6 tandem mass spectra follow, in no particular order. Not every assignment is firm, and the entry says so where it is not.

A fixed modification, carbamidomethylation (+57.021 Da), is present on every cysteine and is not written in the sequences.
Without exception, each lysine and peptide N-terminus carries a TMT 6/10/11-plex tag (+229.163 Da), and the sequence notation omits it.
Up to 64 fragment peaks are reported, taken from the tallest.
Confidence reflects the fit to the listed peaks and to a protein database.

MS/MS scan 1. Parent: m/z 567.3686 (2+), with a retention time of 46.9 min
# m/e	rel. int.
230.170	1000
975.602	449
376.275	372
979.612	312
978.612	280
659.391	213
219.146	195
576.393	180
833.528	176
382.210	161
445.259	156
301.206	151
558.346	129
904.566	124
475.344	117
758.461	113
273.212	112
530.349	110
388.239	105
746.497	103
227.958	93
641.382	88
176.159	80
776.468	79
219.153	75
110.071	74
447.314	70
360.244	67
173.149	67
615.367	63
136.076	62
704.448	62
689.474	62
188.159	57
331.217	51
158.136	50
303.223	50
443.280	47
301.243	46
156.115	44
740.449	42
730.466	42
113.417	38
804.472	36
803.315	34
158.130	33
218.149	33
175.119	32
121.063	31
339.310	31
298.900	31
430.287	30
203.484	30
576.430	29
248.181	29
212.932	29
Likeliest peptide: ASGLTVK [confident, 99%]
Monoisotopic mass: 1132.7222 Da; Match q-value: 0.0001; Source protein: Moesin/ezrin/radixin homolog 1 (yrt, Q9VFU8)
Assigned peaks:
230.170  tag ion
376.275  y1
659.391  b5
576.393  y3
833.528  y6
445.259  b3
301.206  b1
558.346  b4
475.344  y2
758.461  b6
273.212  a1
530.349  a4
388.239  b2
746.497  y5
641.382  b5-18
360.244  a2
689.474  y4
740.449  b6-18
730.466  a6

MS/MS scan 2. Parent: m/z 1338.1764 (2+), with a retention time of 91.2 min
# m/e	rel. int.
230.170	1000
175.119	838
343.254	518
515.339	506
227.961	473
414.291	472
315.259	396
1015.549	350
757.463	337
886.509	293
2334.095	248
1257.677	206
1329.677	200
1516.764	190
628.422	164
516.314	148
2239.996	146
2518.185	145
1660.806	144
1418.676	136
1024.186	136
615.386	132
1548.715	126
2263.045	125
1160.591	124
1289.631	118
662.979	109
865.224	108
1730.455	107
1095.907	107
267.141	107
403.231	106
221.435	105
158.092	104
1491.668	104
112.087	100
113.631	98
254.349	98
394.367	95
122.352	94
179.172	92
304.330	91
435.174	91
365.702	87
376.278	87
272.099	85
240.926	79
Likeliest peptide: IATLEEELEEEQSNSEVLLDR [confident, 99%]
Monoisotopic mass: 2674.3388 Da; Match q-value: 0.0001
Assigned peaks:
230.170  tag ion
175.119  y1
343.254  b1
515.339  b3
414.291  b2
315.259  a1
1015.549  b7
757.463  b5
886.509  b6
1257.677  b9
628.422  b4
516.314  y4
1660.806  y14
1418.676  y12
615.386  y5
1160.591  y10
1289.631  y11
403.231  y3
158.092  y1-17
112.087  imm(R-17)

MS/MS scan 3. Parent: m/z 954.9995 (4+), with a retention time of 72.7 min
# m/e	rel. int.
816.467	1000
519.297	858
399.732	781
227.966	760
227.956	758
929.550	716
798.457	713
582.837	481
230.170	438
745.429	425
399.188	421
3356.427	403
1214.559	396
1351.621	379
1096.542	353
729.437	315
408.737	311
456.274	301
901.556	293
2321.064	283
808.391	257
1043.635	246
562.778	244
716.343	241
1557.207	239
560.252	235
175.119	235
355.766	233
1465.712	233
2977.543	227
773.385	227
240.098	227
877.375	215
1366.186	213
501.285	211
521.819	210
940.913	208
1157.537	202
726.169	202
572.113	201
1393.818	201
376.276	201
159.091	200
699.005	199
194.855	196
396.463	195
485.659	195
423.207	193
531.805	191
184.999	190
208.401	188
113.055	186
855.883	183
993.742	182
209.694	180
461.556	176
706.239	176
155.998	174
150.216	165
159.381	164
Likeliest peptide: STTPISLIVSPTAELTQQQQLHQQQNAGQGGNGR [tentative, 60%]
Assigned peaks:
816.467  b6
519.297  b3
929.550  b7
798.457  b6-18
230.170  tag ion
399.188  int(PTAE)
1214.559  y12
1351.621  y13
729.437  b5
901.556  a7
716.343  y8
175.119  y1
501.285  b3-18

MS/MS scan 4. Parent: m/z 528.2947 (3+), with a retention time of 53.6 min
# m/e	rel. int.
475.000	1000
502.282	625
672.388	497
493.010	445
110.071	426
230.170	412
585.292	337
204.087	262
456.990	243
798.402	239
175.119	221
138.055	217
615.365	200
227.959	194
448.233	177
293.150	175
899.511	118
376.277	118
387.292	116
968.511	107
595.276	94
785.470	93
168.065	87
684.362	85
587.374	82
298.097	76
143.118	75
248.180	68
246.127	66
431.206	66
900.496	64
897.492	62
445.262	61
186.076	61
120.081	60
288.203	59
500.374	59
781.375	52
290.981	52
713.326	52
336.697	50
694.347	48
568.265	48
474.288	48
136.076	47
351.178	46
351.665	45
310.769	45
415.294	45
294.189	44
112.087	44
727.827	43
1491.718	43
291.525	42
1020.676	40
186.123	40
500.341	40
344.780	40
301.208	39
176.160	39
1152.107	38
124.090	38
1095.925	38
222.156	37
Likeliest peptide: SAGGIGLNVHCIR [confident, 99%]
Monoisotopic mass: 1581.8612 Da; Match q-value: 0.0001; Source protein: Ribonucleoside-diphosphate reductase large subunit (RnrL, P48591)
Assigned peaks:
502.282  b4
672.388  b6
110.071  imm(H)
230.170  tag ion
585.292  y4
798.402  y6
175.119  y1
615.365  b5
448.233  y3
293.150  y4(2+)
899.511  b8
968.511  y8
785.470  b7
684.362  y5
587.374  a5
298.097  int(HC)
431.206  y3-17
445.262  b3
288.203  y2
781.375  y6-17
568.265  y4-17
474.288  a4
351.178  int(NVH)
112.087  imm(R-17)

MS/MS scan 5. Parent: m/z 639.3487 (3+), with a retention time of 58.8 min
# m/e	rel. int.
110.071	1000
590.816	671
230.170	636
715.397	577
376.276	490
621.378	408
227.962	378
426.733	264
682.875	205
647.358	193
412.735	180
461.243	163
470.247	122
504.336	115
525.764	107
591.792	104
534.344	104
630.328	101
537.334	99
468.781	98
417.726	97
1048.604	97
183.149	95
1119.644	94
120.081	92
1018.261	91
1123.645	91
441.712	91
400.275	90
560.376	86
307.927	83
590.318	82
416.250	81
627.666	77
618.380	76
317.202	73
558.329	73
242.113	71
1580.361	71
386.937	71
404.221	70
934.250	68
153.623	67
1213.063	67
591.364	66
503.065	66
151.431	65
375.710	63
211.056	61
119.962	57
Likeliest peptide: WIADHSENLSGTK [confident, 99%]
Monoisotopic mass: 1915.0205 Da; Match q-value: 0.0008; Source protein: NADH dehydrogenase [ubiquinone] 1 alpha subcomplex subunit 12 (ND-B17.2, Q9VQD7)
Assigned peaks:
110.071  imm(H)
230.170  tag ion
715.397  b4
376.276  y1
621.378  y4
426.733  b5(2+)
461.243  b6-18(2+)
470.247  b6(2+)
525.764  b7-18(2+)
591.792  b8(2+)
534.344  y3
417.726  b5-18(2+)
416.250  b1

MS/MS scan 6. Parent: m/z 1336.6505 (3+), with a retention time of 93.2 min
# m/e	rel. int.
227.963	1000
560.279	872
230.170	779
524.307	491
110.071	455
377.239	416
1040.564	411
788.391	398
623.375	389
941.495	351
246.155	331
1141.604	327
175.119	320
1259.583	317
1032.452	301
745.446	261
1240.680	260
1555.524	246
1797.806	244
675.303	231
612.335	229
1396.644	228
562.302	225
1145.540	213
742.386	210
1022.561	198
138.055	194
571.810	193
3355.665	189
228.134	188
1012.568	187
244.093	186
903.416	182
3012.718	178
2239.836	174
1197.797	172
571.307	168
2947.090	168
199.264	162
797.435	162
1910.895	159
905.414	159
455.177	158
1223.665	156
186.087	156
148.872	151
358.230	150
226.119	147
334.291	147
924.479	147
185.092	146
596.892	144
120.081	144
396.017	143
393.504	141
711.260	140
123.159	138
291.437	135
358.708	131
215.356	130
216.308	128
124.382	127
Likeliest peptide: FFVSSGSVTVNEDSSVQVLAEEAHNIEDIDANEAR [confident, 99%]
Monoisotopic mass: 4006.9235 Da; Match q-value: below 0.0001; Source protein: ATP synthase F(1) complex subunit delta, mitochondrial (ATPsyndelta, Q9W2X6)
Assigned peaks:
560.279  y5
230.170  tag ion
524.307  b2
110.071  imm(H)
377.239  b1
1040.564  b8
788.391  y7
623.375  b3
941.495  b7
246.155  y2
1141.604  b9
175.119  y1
1259.583  y11
1032.452  y9
1240.680  b10
675.303  y6
1396.644  y12
1145.540  y10
1022.561  b8-18
228.134  int(VQ)
1012.568  a8
244.093  int(NE)
903.416  y8
797.435  b5
186.087  int(AN)
120.081  imm(F)

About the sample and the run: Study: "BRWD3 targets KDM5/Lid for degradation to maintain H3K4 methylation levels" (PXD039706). The sample was obtained from Drosophila melanogaster. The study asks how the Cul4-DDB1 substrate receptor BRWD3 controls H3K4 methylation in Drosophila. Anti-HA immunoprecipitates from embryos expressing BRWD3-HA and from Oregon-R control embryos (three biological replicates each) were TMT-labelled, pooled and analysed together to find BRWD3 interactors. Experimental condition: material: embryos; time: 18-24 h after egg laying; extract: anti-HA immunoprecipitation; mixed conditions: BRWD3-HA IP and Oregon-R control IP, 3 replicates each. The protein sample was treated with trypsin for digestion. Acquired on Orbitrap Fusion with HCD.